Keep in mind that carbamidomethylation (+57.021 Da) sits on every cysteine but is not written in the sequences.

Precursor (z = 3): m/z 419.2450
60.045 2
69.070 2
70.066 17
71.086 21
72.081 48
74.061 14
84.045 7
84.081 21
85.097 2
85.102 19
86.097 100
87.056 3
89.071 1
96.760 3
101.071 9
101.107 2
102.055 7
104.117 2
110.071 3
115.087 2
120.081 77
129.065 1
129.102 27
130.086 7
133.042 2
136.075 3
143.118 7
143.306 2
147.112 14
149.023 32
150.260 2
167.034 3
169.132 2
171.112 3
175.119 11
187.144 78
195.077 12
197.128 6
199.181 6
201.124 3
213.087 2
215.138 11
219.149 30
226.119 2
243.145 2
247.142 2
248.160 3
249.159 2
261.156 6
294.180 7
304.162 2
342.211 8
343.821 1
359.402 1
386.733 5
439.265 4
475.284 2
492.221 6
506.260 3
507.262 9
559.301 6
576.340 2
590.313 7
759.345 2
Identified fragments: y1 147.112, y1^2 74.061, y2 261.156, y4 492.221, b2 243.145, b3 342.211, b4 439.265, y1-18 129.102, y1-17 130.086, b2-17 226.119, a1 87.056, imm P 70.066, imm V 72.081, imm K-17 84.081, imm L/I 86.097, imm K 101.107, imm C(cam) 133.042
Likeliest peptide: NKVPVLIACNK
Confidence: 0.95
Alternatives: n/a
Precursor error: +1.1 ppm
Backbone bonds with an ion: 6 of 10
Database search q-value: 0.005
Measured neutral mass: 1254.713 Da
Residues the ladder does not order: N1-K2, V5-I7, A8-C9

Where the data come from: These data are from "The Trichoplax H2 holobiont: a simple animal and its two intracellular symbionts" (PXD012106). The analysed material came from Trichoplax sp. H2. Recorded for this sample: material: whole animals. Protease for the digest: trypsin. Which instrument and fragmentation? Q Exactive and HCD.